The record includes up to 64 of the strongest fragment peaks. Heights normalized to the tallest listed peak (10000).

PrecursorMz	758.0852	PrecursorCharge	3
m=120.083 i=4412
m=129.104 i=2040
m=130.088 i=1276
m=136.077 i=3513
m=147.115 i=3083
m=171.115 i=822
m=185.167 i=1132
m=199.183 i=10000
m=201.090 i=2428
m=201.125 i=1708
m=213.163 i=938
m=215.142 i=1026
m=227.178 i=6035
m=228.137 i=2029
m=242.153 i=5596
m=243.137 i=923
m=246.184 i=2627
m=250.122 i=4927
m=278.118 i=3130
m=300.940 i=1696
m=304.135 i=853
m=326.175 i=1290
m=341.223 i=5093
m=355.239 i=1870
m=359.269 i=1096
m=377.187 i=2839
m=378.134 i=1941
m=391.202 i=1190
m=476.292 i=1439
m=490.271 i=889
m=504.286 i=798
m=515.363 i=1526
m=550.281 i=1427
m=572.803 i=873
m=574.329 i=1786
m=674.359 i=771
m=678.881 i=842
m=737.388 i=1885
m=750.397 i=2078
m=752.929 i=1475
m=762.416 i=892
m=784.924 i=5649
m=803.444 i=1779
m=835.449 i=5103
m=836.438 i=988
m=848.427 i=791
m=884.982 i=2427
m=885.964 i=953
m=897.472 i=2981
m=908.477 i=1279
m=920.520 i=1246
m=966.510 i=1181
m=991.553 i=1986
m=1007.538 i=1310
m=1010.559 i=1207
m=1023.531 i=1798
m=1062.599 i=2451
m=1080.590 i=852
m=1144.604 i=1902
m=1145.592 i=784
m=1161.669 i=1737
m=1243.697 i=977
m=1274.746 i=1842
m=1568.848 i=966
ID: LLNYVTPDIVHVMM(ox)N(deam)GVIVK, about even, 55%; or LLNYVTPDIVHVM(ox)MN(deam)GVIVK, about even, 40%
The fragments leave the site open.
Taxon: Carnobacterium maltaromaticum; Neutral mass: 2271.234 Da
Peak assignments under the best match:
m=120.083 i=4412 (unassigned)
m=129.104 i=2040 (y1-H2O+)
m=130.088 i=1276 (y1-NH3+)
m=136.077 i=3513 (imm. Y)
m=147.115 i=3083 (y1+)
m=171.115 i=822 (unassigned)
m=185.167 i=1132 (IV-CO internal)
m=199.183 i=10000 (a2+)
m=201.090 i=2428 (unassigned)
m=201.125 i=1708 (VT internal)
m=213.163 i=938 (IV internal)
m=215.142 i=1026 (unassigned)
m=227.178 i=6035 (b2+)
m=228.137 i=2029 (LN internal)
m=242.153 i=5596 (unassigned)
m=243.137 i=923 (unassigned)
m=246.184 i=2627 (y2+)
m=250.122 i=4927 (NY-CO internal)
m=278.118 i=3130 (NY internal)
m=300.940 i=1696 (unassigned)
m=304.135 i=853 (unassigned)
m=326.175 i=1290 (PDI internal)
m=341.223 i=5093 (b3+)
m=355.239 i=1870 (unassigned)
m=359.269 i=1096 (y3+)
m=377.187 i=2839 (NYV internal)
m=378.134 i=1941 (unassigned)
m=391.202 i=1190 (LNY internal)
m=476.292 i=1439 (a4+)
m=490.271 i=889 (LNYV internal)
m=504.286 i=798 (b4+)
m=515.363 i=1526 (y5+)
m=550.281 i=1427 (unassigned)
m=572.803 i=873 (y10++)
m=574.329 i=1786 (unassigned)
m=674.359 i=771 (unassigned)
m=678.881 i=842 (y12++)
m=737.388 i=1885 (unassigned)
m=750.397 i=2078 (unassigned)
m=752.929 i=1475 (unassigned)
m=762.416 i=892 (unassigned)
m=784.924 i=5649 (y14++)
m=803.444 i=1779 (y15-CH4SO++)
m=835.449 i=5103 (y15++)
m=836.438 i=988 (unassigned)
m=848.427 i=791 (unassigned)
m=884.982 i=2427 (y16++)
m=885.964 i=953 (unassigned)
m=897.472 i=2981 (unassigned)
m=908.477 i=1279 (y8+)
m=920.520 i=1246 (unassigned)
m=966.510 i=1181 (y17++)
m=991.553 i=1986 (unassigned)
m=1007.538 i=1310 (y9+)
m=1010.559 i=1207 (unassigned)
m=1023.531 i=1798 (y18++)
m=1062.599 i=2451 (unassigned)
m=1080.590 i=852 (unassigned)
m=1144.604 i=1902 (y10+)
m=1145.592 i=784 (unassigned)
m=1161.669 i=1737 (unassigned)
m=1243.697 i=977 (unassigned)
m=1274.746 i=1842 (unassigned)
m=1568.848 i=966 (y14+)

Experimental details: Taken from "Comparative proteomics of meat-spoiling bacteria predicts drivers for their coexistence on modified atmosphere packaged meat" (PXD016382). Conditions of this sample: material: bacterial cells; medium: meat simulation medium; time: exponential growth phase. Enzymatic digestion was performed using trypsin. Fragmentation by HCD; spectra measured on Q Exactive HF-X.